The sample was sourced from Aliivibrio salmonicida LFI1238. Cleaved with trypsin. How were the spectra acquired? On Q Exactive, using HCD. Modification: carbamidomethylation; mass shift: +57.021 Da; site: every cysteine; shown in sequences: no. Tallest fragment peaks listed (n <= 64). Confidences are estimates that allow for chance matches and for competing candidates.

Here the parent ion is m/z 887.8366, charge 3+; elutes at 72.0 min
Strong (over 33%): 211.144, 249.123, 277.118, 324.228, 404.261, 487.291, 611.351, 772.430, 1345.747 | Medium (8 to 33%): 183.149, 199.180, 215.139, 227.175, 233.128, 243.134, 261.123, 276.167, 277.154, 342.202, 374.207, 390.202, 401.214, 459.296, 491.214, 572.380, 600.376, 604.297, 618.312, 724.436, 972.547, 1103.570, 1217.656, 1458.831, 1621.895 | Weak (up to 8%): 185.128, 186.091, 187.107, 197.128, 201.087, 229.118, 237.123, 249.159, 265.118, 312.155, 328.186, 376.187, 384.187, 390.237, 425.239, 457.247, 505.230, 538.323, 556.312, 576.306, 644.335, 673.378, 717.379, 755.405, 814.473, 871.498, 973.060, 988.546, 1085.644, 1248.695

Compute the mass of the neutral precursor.
From (m/z − 1.00728) × 3 we get 2660.488 Da.

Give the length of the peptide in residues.
23 amino acid residues.

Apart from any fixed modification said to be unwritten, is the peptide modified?
No, none.

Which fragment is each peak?
404.261 (y3), 576.306 (y5), 772.430 (y7), 871.498 (y8), 972.547 (y9), 1248.695 (y11), 1345.747 (y12), 673.378 (y12 2+), 1458.831 (y13), 1621.895 (y14), 973.060 (y17 2+), 277.118 (b2), 390.202 (b3), 618.312 (b5), 717.379 (b6), 755.405 (y7-NH3), 249.123 (a2), 183.149 (int. PI-CO), 197.128 (int. VP), 199.180 (int. IL-CO), 211.144 (int. PI), 215.139 (int. IT), 227.175 (int. IL), 229.118 (int. LD), 233.128 (int. PY-CO), 243.134 (int. EI), 249.159 (int. LY-CO), 261.123 (int. PY), 277.154 (int. LY), 312.155 (int. DVP), 324.228 (int. PIL), 328.186 (int. LDV), 342.202 (int. ILD), 374.207 (int. YLP), 390.237 (int. ILY), 425.239 (int. LDVP), 487.291 (int. PILY), 600.376 (int. PILYL)

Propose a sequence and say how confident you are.
* FEILDVPILYLPYITVPVGDTRK | very high

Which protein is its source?
LPS-assembly protein LptD (imp, B6EL51), residues 207 to 229.

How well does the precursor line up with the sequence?
m/z (calc) = 887.8349; error = +1.9 ppm.

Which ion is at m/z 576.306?
The peak at m/z 576.306 is the ion y5, which here means the last 5 residues (GDTRK), charge 1+.